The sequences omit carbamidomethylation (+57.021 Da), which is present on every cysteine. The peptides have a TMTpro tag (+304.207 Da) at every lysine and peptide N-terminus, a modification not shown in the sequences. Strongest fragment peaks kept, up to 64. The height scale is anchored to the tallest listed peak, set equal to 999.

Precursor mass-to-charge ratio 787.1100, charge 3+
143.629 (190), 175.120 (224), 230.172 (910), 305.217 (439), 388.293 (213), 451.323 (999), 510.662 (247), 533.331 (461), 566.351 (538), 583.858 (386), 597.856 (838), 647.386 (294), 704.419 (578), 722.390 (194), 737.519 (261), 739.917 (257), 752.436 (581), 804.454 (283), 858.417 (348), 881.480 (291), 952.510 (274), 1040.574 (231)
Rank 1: KQAEEVNAEWDK, 0.99
Monoisotopic mass: 2358.3001 Da | Explained intensity: 67% | Bond coverage: 9 of 11 | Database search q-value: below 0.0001 | Source protein: Dystrophin (Dmd, P11531) | Protein's organism: Mus musculus | Measured neutral mass: 2358.308 Da | Residues whose order the peaks leave open: Q2-E4
Assigned peaks: 305.217 is cleaved tag; 451.323 is y1; 533.331 is b4++; 566.351 is y2; 597.856 is b5++; 647.386 is b6++; 704.419 is b7++; 737.519 is b1; 739.917 is b8++; 752.436 is y3; 804.454 is b9++; 881.480 is y4; 952.510 is y5

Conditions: Organism: Mus musculus. Recorded for this sample: material: medial prefrontal cortex. Peptides were generated by digestion with trypsin. Instrument of acquisition: Orbitrap Fusion Lumos.